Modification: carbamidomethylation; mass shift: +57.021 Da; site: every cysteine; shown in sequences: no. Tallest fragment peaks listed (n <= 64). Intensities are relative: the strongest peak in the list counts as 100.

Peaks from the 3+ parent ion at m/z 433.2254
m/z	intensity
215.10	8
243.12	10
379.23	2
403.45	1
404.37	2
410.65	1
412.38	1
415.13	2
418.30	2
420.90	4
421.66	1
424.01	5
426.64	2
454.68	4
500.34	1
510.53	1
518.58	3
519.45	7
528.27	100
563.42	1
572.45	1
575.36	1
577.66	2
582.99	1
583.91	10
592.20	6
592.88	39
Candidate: IEFTGNK[+8.0142]ETDK[+8.0142]
Reliability: 0.99
Also possible: nothing close
Calculated mass: 1296.6532 Da
Bond coverage: 3 of 10
From protein: Large ribosomal subunit protein uL13 (rplM, A6QJ60)
Residues whose order the peaks leave open: T4-K11
Annotation:
- 528.27: y9^2
- 592.88: y10^2
- 583.91: y10-H2O^2
- 243.12: b2
- 215.10: a2
- 519.45: y9-H2O^2
- 454.68: y8^2

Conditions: The origin of the sample is Staphylococcus aureus subsp. aureus str. Newman. Protease: trypsin. Fragmentation was carried out by CID. Fragment masses are of low resolution, good to about 0.5 m/z.